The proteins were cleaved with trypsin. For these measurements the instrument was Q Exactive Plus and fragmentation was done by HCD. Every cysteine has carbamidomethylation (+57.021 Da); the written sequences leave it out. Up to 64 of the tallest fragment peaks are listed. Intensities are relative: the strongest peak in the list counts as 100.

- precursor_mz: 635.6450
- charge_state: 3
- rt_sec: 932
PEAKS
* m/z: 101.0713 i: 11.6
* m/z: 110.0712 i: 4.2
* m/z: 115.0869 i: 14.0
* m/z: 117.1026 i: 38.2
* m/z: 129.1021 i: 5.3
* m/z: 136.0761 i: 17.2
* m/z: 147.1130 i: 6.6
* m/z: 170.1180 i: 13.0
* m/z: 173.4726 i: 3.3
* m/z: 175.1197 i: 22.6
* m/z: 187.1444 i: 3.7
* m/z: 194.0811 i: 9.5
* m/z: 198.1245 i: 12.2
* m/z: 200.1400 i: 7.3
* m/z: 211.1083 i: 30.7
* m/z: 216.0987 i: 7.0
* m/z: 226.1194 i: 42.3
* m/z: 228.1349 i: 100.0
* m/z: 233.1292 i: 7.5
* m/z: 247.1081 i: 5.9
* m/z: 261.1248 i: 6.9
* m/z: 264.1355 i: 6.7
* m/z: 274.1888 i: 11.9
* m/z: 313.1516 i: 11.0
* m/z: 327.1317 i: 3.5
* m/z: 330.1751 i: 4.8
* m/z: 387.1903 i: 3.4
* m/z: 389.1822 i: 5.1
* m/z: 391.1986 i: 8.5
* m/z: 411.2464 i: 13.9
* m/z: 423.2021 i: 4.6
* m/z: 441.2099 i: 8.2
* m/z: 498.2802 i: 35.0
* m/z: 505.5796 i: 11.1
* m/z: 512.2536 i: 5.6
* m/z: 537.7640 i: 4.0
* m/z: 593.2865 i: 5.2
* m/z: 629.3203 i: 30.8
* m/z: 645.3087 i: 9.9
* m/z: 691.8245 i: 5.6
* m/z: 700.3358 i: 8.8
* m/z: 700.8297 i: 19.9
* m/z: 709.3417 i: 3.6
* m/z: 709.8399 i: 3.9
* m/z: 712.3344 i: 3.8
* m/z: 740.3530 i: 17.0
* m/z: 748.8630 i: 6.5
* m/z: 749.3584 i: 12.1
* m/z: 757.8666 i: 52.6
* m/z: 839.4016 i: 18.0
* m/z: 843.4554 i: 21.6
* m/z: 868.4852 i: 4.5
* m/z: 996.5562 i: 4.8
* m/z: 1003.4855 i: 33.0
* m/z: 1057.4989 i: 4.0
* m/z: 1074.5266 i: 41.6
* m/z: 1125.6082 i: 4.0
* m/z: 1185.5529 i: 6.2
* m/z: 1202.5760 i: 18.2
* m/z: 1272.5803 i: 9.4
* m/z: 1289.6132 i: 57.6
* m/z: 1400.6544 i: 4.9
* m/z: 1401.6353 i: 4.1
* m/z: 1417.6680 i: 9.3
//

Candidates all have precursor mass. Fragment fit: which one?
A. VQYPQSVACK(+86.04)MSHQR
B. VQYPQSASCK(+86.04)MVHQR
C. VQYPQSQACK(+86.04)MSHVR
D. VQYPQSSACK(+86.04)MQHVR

C. Matched b and y ion counts: 11 for A, 10 for B, 18 for C and 12 for D.

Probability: 0.90
Matched peaks: 228.1349 = b2+; 1289.6132 = y10+; 757.8666 = y12++; 226.1194 = int(PQ); 1074.5266 = y8+; 498.2802 = y4+; 1003.4855 = y7+; 629.3203 = y5+; 211.1083 = b2-NH3+; 175.1197 = y1+; 843.4554 = y6+; 700.8297 = y11-NH3++; 1202.5760 = y9+; 839.4016 = y13++; 136.0761 = Y immonium; 411.2464 = y3+; 198.1245 = int(PQ-CO); 749.3584 = y12-NH3++; 274.1888 = y2+; 101.0713 = Q immonium; 505.5796 = y12+++; 313.1516 = int(PQS); 645.3087 = y10++; 1272.5803 = y10-NH3+; 1417.6680 = y11+; 700.3358 = y11-H2O++; 391.1986 = b3+; 441.2099 = int(PQSQ); 233.1292 = int(YP-CO); 200.1400 = a2+; 216.0987 = int(QS); 261.1248 = int(YP); 748.8630 = y12-H2O++; 1185.5529 = y9-NH3+; 593.2865 = y9-NH3++; 389.1822 = int(QYP); 1400.6544 = y11-NH3+; 110.0712 = H immonium; 537.7640 = y8++; 1057.4989 = y8-NH3+; 709.8399 = y11++ iso1; 709.3417 = y11++